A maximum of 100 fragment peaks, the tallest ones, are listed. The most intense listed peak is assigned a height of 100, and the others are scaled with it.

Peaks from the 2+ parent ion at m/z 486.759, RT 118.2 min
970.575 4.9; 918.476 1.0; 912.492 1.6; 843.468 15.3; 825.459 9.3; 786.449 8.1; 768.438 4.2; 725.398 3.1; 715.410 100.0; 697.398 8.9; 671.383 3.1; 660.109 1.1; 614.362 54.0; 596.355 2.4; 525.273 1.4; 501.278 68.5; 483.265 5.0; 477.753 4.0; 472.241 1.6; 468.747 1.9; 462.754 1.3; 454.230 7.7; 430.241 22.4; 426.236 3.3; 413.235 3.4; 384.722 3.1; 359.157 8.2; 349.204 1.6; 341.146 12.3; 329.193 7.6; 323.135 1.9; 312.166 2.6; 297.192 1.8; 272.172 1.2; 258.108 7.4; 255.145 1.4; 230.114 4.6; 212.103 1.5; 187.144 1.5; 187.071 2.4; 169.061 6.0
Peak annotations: 715.410 [y7] | 501.278 [y5] | 614.362 [y6] | 430.241 [y4] | 843.468 [y9] | 341.146 [b4-18] | 825.459 [y9-18] | 697.398 [y7-18] | 359.157 [b4] | 786.449 [y8] | 454.230 [b5-18] | 329.193 [y3] | 258.108 [b3] | 169.061 [b2-18] | 483.265 [y5-18] | 230.114 [a3] | 768.438 [y8-18] | 477.753 [p-18^2+] | 413.235 [y9-18^2+] | 384.722 [y8-18^2+] | 312.166 [y3-17] | 187.071 [b2] | 596.355 [y6-18] | 472.241 [b5] | 349.204 [y7-18^2+] | 255.145 [y2-17] | 272.172 [y2]
Call: [Acetyl]-SGATLATGPR 0.99
Theoretical neutral mass: 971.5036 Da | Explained intensity: 93% | Protein's organism: Physcomitrium patens | Measured neutral mass: 971.503 Da

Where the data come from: The sample under study is from Physcomitrium patens. Digestion: trypsin. The instrument used was LTQ Orbitrap Velos.